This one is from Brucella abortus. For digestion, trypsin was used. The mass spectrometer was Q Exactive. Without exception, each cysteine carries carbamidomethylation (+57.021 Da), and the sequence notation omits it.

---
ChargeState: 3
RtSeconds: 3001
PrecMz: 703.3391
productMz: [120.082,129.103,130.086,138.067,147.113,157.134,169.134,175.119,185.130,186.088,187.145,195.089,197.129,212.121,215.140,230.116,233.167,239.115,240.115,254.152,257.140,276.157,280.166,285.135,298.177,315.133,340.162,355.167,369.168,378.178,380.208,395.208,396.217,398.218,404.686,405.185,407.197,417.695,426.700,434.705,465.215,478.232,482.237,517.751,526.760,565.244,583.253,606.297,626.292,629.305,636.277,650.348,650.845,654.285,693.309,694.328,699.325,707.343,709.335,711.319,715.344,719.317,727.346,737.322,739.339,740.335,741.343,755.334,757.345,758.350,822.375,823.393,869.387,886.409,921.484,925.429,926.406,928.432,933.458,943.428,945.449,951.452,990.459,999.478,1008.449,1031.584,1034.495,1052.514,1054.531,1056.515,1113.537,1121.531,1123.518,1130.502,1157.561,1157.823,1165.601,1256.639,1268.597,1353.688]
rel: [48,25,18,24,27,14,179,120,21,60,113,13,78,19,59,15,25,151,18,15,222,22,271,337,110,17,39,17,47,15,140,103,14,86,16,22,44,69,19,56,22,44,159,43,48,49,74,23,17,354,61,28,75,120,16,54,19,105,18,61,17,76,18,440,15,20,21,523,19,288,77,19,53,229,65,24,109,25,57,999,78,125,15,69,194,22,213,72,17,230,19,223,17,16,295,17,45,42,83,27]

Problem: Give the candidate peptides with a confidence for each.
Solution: THTQDATPVTLGQEFSGYR
Estimated probability: 99%
Other candidates: none found

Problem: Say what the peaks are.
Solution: immonium F at 120.082 | PV-CO internal at 169.134 | y1 at 175.119 | GQ internal at 186.088 | TL-CO internal at 187.145 | PV internal at 197.129 | TL internal at 215.140 | TQ internal at 230.116 | b2 at 239.115 | TPV-H2O internal at 280.166 | TPV internal at 298.177 | QDA internal at 315.133 | b3 at 340.162 | b7-H2O^2 at 369.168 | y3-NH3 at 378.178 | y3 at 395.208 | b8-H2O^2 at 417.695 | b8^2 at 426.700 | y7-H2O^2 at 434.705 | y4-NH3 at 465.215 | y4 at 482.237 | b10-H2O^2 at 517.751 | b10^2 at 526.760 | b5-H2O at 565.244 | b5 at 583.253 | a6 at 626.292 | y5 at 629.305 | b6-H2O at 636.277 | b6 at 654.285 | b7-H2O at 737.322 | y6-H2O at 740.335 | b7 at 755.334 | y6 at 758.350 | y7-NH3 at 869.387 | y7 at 886.409 | y8-H2O at 925.429 | y8-NH3 at 926.406 | b9-H2O at 933.458 | y8 at 943.428 | b9 at 951.452 | b10-H2O at 1034.495 | b10 at 1052.514 | y9 at 1056.515 | y10 at 1157.561 | b11 at 1165.601 | y11 at 1256.639 | y12 at 1353.688
Further peaks fit a co-eluting peptide: HFIWDTGAAMEK, 2+, precursor 703.33. Ions: y1 at 147.113 | y2 at 276.157 | b2 at 285.135 | b3 at 398.218 | y3 at 407.197 | y4 at 478.232 | y6 at 606.297 | b5 at 699.325 | y7 at 707.343 | b8 at 928.432 | b9 at 999.478 | y9 at 1008.449 | y10 at 1121.531 | y11 at 1268.597